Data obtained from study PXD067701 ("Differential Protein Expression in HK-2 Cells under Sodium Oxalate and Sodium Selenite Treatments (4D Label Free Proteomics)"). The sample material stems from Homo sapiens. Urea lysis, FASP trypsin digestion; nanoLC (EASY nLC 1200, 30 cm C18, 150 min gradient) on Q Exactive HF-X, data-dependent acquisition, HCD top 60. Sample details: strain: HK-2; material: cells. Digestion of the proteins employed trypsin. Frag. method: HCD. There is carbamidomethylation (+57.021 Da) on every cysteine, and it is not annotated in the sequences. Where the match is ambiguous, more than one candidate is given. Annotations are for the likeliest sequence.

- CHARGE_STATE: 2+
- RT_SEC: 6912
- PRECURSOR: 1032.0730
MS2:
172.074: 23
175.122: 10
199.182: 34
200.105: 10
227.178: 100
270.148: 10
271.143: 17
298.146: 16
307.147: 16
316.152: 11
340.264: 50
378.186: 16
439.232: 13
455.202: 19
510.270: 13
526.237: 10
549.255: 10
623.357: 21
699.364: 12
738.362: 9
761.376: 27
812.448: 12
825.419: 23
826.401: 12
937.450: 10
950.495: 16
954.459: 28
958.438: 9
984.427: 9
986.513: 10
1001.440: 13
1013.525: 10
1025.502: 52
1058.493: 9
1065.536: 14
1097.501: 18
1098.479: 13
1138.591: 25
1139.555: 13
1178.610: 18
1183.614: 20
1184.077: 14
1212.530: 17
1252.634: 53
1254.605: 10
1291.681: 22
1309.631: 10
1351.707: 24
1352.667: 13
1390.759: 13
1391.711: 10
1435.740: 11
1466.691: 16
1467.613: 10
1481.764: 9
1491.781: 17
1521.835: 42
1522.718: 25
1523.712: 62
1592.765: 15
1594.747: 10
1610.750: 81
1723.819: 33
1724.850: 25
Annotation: 175.122 is y1, 439.232 is y3, 510.270 is y4, 623.357 is y5, 825.419 is y7, 954.459 is y8, 1025.502 is y9, 1138.591 is y10, 1252.634 is y11, 1351.707 is y12, 1466.691 is y13, 1523.712 is y14, 1610.750 is y15, 227.178 is b2, 340.264 is b3, 937.450 is y8-NH3, 1592.765 is y15-H2O, 199.182 is a2, 316.152 is SDL internal
Possible identities: {"ILILSGDVNLAESDLAYTR": 0.99}
Modified residues: none
Intensity explained: 49%
Protein match: Spermine synthase (SMS, P52788)
Species: Homo sapiens
Observed mass: 2062.131 Da
Specificity: one end was not made by the enzyme